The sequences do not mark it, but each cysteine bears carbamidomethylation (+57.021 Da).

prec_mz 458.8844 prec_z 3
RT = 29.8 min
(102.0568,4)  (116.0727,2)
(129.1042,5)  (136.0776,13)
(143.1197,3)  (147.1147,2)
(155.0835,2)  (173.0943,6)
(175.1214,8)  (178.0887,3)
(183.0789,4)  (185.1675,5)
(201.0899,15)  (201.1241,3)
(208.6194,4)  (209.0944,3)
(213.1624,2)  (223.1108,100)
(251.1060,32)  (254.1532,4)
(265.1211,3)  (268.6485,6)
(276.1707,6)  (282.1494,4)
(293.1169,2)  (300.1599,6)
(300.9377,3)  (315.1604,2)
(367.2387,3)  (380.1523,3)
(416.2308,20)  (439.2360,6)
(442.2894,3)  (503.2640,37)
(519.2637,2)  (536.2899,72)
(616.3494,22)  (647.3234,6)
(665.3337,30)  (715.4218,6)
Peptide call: STEDKNQDYFK
Confidence in the match: 60%
Measured neutral mass: 1373.631 Da
Peak assignments:
(102.0568,4)[n/a]  (116.0727,2)[n/a]
(129.1042,5)[n/a]  (136.0776,13)[imm Y]
(143.1197,3)[n/a]  (147.1147,2)[y1]
(155.0835,2)[n/a]  (173.0943,6)[n/a]
(175.1214,8)[n/a]  (178.0887,3)[n/a]
(183.0789,4)[n/a]  (185.1675,5)[n/a]
(201.0899,15)[n/a]  (201.1241,3)[n/a]
(208.6194,4)[n/a]  (209.0944,3)[n/a]
(213.1624,2)[n/a]  (223.1108,100)[n/a]
(251.1060,32)[n/a]  (254.1532,4)[n/a]
(265.1211,3)[n/a]  (268.6485,6)[n/a]
(276.1707,6)[y2-H2O]  (282.1494,4)[n/a]
(293.1169,2)[n/a]  (300.1599,6)[n/a]
(300.9377,3)[n/a]  (315.1604,2)[n/a]
(367.2387,3)[n/a]  (380.1523,3)[n/a]
(416.2308,20)[n/a]  (439.2360,6)[y3-H2O]
(442.2894,3)[n/a]  (503.2640,37)[n/a]
(519.2637,2)[n/a]  (536.2899,72)[n/a]
(616.3494,22)[n/a]  (647.3234,6)[n/a]
(665.3337,30)[n/a]  (715.4218,6)[n/a]

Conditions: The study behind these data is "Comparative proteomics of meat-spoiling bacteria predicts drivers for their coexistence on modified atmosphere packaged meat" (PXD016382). Conditions of this sample: material: bacterial cells; medium: meat simulation medium; time: exponential growth phase. The proteins underwent trypsin digestion. The spectra come from Q Exactive HF-X, and fragmentation was by HCD.